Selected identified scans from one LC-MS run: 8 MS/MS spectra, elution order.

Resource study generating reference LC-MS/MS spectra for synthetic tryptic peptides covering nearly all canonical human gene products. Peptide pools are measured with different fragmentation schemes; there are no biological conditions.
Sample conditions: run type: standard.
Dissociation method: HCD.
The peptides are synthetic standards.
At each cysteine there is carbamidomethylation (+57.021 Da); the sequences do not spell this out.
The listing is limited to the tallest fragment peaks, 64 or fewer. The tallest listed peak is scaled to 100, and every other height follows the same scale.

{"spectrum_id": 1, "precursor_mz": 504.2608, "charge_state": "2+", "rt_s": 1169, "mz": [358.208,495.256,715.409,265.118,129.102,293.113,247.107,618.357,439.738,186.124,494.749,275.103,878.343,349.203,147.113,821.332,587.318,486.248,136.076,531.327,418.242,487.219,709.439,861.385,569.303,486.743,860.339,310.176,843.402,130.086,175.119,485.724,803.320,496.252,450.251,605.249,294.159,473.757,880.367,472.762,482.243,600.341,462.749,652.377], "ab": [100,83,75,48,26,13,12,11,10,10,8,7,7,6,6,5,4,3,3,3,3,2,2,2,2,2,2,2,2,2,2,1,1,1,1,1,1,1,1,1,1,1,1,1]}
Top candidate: EYPSIRDK (0.99)
PTMs: none | Neutral mass: 1006.507 Da
Ions assigned: y(6)++ = 358.21; precursor-H2O++ = 495.26; y(6) = 715.41; a(2) = 265.12; y(1)-H2O = 129.10; b(2) = 293.11; y(5) = 618.36; y(7)++ = 439.74; b(2)-H2O = 275.10; y(6)-H2O++ = 349.20; y(1) = 147.11; immonium Y = 136.08; y(4) = 531.33; y(3) = 418.24; int PSIRD = 569.30; b(7)-H2O = 843.40; y(1)-NH3 = 130.09; y(5)-H2O = 600.34

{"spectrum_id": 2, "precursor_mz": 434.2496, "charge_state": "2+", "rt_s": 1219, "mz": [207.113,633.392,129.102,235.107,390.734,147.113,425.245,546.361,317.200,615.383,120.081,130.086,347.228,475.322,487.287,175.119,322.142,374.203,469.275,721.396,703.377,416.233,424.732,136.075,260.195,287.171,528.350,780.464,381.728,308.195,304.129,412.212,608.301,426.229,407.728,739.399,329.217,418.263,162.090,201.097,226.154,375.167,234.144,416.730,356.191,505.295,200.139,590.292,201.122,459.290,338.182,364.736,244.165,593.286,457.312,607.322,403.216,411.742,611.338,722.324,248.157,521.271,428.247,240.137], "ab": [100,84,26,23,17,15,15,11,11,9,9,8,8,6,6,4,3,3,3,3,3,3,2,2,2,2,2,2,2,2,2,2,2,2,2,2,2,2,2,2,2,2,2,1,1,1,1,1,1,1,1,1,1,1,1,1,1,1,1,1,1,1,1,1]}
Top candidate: SFSAKSLK (0.99)
PTMs: none | Neutral mass: 866.485 Da
Ions assigned: a(2) = 207.11; y(6) = 633.39; y(1)-H2O = 129.10; b(2) = 235.11; y(7)++ = 390.73; y(1) = 147.11; precursor-H2O++ = 425.25; y(5) = 546.36; y(6)++ = 317.20; y(6)-H2O = 615.38; immonium F = 120.08; y(1)-NH3 = 130.09; y(3) = 347.23; y(4) = 475.32; b(3) = 322.14; int SAKS = 374.20; b(7)-H2O = 703.38; y(2) = 260.20; int SAK = 287.17; y(5)-H2O = 528.35; y(7) = 780.46; y(7)-H2O++ = 381.73; y(6)-H2O++ = 308.20; b(3)-H2O = 304.13; b(6) = 608.30; y(3)-H2O = 329.22; b(4)-H2O = 375.17; int AK = 200.14; b(6)-H2O = 590.29; int SL = 201.12; y(4)-H2O = 457.31; b(5) = 521.27

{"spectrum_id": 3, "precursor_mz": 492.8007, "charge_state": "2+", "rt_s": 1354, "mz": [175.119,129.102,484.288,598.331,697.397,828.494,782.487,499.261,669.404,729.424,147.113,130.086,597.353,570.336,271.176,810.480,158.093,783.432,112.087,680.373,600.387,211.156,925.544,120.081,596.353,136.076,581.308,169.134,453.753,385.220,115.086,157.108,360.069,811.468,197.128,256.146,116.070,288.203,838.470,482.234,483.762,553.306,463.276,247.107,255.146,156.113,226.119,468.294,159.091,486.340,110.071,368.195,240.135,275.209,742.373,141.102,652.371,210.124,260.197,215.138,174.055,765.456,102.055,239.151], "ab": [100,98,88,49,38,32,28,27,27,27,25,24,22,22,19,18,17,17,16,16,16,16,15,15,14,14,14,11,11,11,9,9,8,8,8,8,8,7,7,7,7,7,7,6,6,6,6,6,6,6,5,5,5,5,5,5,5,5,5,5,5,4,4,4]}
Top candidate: RVENVVLR (0.99)
PTMs: none | Neutral mass: 983.587 Da
Ions assigned: y(1) = 175.12; precursor-NH3++ = 484.29; b(5) = 598.33; b(6) = 697.40; y(7) = 828.49; a(7) = 782.49; b(4) = 499.26; a(6) = 669.40; y(6) = 729.42; a(5) = 570.34; y(2)-NH3 = 271.18; b(7) = 810.48; y(1)-NH3 = 158.09; immonium R-NH3 = 112.09; b(6)-NH3 = 680.37; y(5) = 600.39; b(5)-NH3 = 581.31; b(3) = 385.22; y(1)-H2O = 157.11; y(7)-NH3 = 811.47; y(2) = 288.20; b(4)-NH3 = 482.23; y(4) = 486.34; b(3)-NH3 = 368.20; immonium E = 102.06; b(2)-NH3 = 239.15

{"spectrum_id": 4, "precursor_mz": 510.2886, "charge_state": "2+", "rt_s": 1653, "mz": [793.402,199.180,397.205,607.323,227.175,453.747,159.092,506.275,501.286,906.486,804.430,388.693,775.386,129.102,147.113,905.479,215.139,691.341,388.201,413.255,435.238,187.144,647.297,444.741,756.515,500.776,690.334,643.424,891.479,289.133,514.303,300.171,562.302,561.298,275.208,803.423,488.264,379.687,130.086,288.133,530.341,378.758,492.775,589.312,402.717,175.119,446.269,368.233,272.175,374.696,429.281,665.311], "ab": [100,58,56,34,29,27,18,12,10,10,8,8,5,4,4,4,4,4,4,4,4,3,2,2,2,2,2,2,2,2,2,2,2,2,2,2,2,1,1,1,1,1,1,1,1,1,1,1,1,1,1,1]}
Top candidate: LLWTACKK (0.99)
PTMs: only the fixed ones | Neutral mass: 1018.563 Da
Ions assigned: y(6) = 793.40; a(2) = 199.18; y(6)++ = 397.21; y(5) = 607.32; b(2) = 227.18; y(7)++ = 453.75; immonium W = 159.09; y(4) = 506.28; precursor-H2O++ = 501.29; y(7) = 906.49; y(6)-NH3++ = 388.69; y(6)-H2O = 775.39; y(1)-H2O = 129.10; y(1) = 147.11; y(6)-H2O++ = 388.20; b(3) = 413.26; y(3) = 435.24; y(7)-H2O++ = 444.74; int CK = 289.13; b(4) = 514.30; int LW = 300.17; y(2) = 275.21; y(4)-H2O = 488.26; y(1)-NH3 = 130.09; int WT = 288.13; y(5)-H2O = 589.31; int LW-CO = 272.18

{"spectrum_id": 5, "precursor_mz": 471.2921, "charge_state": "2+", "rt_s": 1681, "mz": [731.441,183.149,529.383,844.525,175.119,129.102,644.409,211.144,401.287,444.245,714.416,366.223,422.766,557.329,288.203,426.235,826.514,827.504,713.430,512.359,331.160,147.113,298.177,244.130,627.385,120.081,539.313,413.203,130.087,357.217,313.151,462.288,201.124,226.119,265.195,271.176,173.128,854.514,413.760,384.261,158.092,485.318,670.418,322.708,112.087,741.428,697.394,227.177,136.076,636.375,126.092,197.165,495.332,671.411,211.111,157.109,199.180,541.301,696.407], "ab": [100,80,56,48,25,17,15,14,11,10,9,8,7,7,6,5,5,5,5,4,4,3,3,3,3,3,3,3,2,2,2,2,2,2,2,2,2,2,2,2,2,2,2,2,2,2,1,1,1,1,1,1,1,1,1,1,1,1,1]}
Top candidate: PLSDKLLR (0.99)
PTMs: none | Neutral mass: 940.570 Da
Ions assigned: y(6) = 731.44; a(2) = 183.15; y(4) = 529.38; y(7) = 844.53; y(1) = 175.12; y(5) = 644.41; b(2) = 211.14; y(3) = 401.29; int LSDK = 444.25; y(6)-NH3 = 714.42; y(6)++ = 366.22; y(7)++ = 422.77; y(2) = 288.20; y(7)-H2O = 826.51; y(7)-NH3 = 827.50; y(6)-H2O = 713.43; y(4)-NH3 = 512.36; int SDK = 331.16; b(3) = 298.18; int DK = 244.13; y(5)-NH3 = 627.39; b(4) = 413.20; y(6)-H2O++ = 357.22; int SDK-H2O = 313.15; precursor-H2O++ = 462.29; int LS = 201.12; y(4)++ = 265.20; y(2)-NH3 = 271.18; int LS-CO = 173.13; y(7)-H2O++ = 413.76; y(3)-NH3 = 384.26; y(1)-NH3 = 158.09; y(5)++ = 322.71; immonium R-NH3 = 112.09; int LL = 227.18; b(6)-H2O = 636.38; y(1)-H2O = 157.11; int LL-CO = 199.18; b(5) = 541.30

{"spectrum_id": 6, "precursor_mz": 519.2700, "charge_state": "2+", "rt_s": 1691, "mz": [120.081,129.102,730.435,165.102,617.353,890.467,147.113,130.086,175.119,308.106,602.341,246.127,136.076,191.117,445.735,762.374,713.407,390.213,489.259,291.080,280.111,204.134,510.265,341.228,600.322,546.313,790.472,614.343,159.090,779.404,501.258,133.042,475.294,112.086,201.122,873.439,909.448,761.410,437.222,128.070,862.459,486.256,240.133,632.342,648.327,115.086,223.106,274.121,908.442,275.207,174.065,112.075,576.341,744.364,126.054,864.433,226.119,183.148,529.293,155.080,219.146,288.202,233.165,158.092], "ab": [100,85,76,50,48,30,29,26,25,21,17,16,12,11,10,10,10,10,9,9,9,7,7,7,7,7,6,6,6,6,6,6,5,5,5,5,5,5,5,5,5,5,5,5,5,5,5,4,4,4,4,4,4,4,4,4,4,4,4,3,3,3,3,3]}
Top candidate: FCIARWGK (0.99)
PTMs: only the fixed ones | Neutral mass: 1036.525 Da
Ions assigned: immonium F = 120.08; y(1)-H2O = 129.10; y(6) = 730.44; y(5) = 617.35; y(7) = 890.47; y(1) = 147.11; y(1)-NH3 = 130.09; b(2) = 308.11; int CI-CO = 246.13; y(7)++ = 445.74; y(6)-NH3 = 713.41; y(3) = 390.21; a(2) = 280.11; y(2) = 204.13; precursor-H2O++ = 510.27; int IAR = 341.23; y(5)-NH3 = 600.32; y(4) = 546.31; immonium W = 159.09; int CIAR = 501.26; immonium C(cam) = 133.04; immonium R-NH3 = 112.09; y(7)-NH3 = 873.44; y(7)-NH3++ = 437.22; b(5) = 648.33; int CI = 274.12

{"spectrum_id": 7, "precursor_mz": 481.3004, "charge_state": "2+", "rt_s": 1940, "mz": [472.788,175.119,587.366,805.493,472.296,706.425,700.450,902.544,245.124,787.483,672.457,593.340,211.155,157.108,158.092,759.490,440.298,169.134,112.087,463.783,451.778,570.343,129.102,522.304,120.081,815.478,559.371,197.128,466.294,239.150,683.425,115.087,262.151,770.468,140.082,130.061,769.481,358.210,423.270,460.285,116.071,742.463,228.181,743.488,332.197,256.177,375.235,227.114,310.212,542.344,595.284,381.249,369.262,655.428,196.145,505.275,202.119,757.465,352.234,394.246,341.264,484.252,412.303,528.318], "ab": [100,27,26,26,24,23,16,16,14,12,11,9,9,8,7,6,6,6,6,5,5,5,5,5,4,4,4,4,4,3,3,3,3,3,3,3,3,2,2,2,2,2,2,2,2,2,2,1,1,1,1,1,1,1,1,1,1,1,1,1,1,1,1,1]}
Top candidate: RVLAFISR (0.99)
PTMs: none | Neutral mass: 960.586 Da
Ions assigned: precursor-NH3++ = 472.79; y(1) = 175.12; b(5) = 587.37; y(7) = 805.49; precursor-H2O++ = 472.30; y(6) = 706.43; b(6) = 700.45; y(2)-NH3 = 245.12; b(7) = 787.48; a(6) = 672.46; y(5) = 593.34; y(1)-H2O = 157.11; y(1)-NH3 = 158.09; a(7) = 759.49; b(4) = 440.30; immonium R-NH3 = 112.09; b(5)-NH3 = 570.34; y(4) = 522.30; immonium F = 120.08; a(5) = 559.37; b(2)-NH3 = 239.15; b(6)-NH3 = 683.43; y(2) = 262.15; y(3)-NH3 = 358.21; b(4)-NH3 = 423.27; a(2) = 228.18; int LAF = 332.20; b(2) = 256.18; y(3) = 375.24; b(3) = 369.26; y(4)-NH3 = 505.28; b(3)-NH3 = 352.23; b(7)++ = 394.25; a(3) = 341.26; a(4) = 412.30

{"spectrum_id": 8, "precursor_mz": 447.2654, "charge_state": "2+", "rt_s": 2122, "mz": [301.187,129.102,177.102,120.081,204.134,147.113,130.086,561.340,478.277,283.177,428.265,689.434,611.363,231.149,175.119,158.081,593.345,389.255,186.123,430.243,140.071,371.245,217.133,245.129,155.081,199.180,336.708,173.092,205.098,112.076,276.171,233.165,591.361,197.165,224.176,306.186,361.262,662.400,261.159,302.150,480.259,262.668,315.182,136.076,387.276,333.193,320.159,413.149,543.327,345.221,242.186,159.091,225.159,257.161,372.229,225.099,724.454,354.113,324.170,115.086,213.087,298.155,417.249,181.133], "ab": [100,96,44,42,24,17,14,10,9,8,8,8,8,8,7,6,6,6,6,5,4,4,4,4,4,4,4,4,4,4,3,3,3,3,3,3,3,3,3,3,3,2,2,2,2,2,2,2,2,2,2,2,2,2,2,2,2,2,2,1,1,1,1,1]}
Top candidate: GFKLFPGK (0.98)
PTMs: none | Neutral mass: 892.516 Da
Ions assigned: y(3) = 301.19; y(1)-H2O = 129.10; a(2) = 177.10; immonium F = 120.08; y(2) = 204.13; y(1) = 147.11; y(1)-NH3 = 130.09; y(5) = 561.34; y(3)-H2O = 283.18; b(4)-H2O = 428.27; y(6) = 689.43; b(5) = 593.35; int FKL = 389.26; y(2)-H2O = 186.12; y(4)-H2O = 430.24; int FP-CO = 217.13; int FP = 245.13; int PG = 155.08; y(6)-NH3++ = 336.71; b(2) = 205.10; int FK = 276.17; int LF-CO = 233.17; int LF = 261.16; int FPG = 302.15; b(3)-H2O = 315.18; b(3) = 333.19; y(6)++ = 345.22; int KL = 242.19